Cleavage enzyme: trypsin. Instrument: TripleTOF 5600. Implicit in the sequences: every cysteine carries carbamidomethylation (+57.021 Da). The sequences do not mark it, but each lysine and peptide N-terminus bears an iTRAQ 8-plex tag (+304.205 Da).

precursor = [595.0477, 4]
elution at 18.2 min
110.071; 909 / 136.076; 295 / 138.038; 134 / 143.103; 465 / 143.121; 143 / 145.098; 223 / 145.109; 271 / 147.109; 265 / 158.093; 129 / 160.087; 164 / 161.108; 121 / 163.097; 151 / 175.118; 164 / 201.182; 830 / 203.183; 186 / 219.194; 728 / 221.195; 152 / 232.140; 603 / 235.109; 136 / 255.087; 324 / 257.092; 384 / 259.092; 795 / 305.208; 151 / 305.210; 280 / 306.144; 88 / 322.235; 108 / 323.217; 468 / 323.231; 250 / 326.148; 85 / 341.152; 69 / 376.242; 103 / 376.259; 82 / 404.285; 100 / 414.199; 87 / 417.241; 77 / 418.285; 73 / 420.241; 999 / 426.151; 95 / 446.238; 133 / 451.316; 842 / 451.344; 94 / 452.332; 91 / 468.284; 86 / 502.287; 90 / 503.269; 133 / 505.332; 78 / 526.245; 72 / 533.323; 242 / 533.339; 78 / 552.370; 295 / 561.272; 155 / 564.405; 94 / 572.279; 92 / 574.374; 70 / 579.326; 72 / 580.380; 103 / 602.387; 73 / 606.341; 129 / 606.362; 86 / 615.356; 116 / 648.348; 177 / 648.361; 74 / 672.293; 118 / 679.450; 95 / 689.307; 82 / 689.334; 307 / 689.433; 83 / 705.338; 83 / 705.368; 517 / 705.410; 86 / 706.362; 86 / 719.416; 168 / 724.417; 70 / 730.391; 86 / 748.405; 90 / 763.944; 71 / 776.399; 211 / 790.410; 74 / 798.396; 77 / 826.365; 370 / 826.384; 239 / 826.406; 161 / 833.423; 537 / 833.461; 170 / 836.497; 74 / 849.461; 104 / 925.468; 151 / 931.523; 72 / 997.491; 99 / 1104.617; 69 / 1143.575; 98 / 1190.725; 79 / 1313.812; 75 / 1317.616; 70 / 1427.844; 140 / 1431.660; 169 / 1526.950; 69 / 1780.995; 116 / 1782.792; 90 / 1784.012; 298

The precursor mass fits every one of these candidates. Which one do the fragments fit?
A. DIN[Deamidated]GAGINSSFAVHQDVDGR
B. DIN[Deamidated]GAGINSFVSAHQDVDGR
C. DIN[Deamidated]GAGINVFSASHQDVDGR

A = DIN[Deamidated]GAGINSSFAVHQDVDGR. The number of matched b and y ions is 16 for A, 14 for B and 14 for C.

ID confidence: very high
Assignments: 420.241 -> b1, 110.071 -> H immonium, 232.140 -> y2, 833.423 -> b6, 705.368 -> b4, 689.334 -> y6, 305.210 -> intact tag, 533.323 -> b2, 826.384 -> y7, 776.399 -> b5, 648.348 -> b3, 1431.660 -> y13, 175.118 -> y1, 561.272 -> y5, 446.238 -> y4, 158.093 -> y1-NH3, 672.293 -> y6-NH3, 1143.575 -> y10, 572.279 -> y10++, 306.144 -> internal-SFA, 505.332 -> a2, 1317.616 -> y12